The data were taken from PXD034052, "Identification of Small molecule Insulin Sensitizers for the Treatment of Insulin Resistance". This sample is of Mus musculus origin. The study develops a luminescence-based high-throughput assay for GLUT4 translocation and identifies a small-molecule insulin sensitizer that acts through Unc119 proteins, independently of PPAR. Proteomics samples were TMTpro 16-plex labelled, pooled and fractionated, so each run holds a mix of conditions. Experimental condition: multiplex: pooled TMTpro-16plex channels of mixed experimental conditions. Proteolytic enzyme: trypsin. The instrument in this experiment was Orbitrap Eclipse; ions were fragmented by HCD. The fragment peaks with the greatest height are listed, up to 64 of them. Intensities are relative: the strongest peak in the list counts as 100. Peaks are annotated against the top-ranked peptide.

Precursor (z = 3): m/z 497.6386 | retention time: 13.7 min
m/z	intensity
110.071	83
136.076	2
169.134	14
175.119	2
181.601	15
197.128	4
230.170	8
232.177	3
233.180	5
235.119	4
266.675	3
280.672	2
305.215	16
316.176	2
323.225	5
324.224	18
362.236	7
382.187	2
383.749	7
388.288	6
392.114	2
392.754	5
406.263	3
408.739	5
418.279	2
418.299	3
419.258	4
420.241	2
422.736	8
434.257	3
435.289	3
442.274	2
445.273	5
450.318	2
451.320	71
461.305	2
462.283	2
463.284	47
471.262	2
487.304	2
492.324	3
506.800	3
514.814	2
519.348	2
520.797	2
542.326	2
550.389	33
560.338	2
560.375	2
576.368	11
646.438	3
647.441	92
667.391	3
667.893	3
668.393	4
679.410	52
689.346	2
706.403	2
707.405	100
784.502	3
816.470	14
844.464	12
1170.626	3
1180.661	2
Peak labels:
imm H 110.071
internal PV-CO 169.134
internal PV 197.128
internal HP 235.119
tag ion 305.215
y3^2 324.224
b1 362.236
internal PFH 382.187
y4^2 392.754
b5^2 422.736
a2 435.289
b2-H2O 445.273
y1 451.320
b2 463.284
b6^2 471.262
y6^2 514.814
b7^2 520.797
b3-H2O 542.326
y2 550.389
b3 560.338
y3 647.441
a4 679.410
b4 707.405
y4 784.502
a5 816.470
b5 844.464
ID: [+304.2071]-GTPFHPVK[+304.2071] (prob. 99%)
PTMs: a TMTpro tag on the N-terminus and a TMTpro tag on K8
Formula: C58[13C]14H113N13[15N]4O16
Mass error: +2.5 ppm
Matched intensity: 81%
Cleavages seen: 7 of 7
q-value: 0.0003
Species: Mus musculus
Observed mass: 1489.894 Da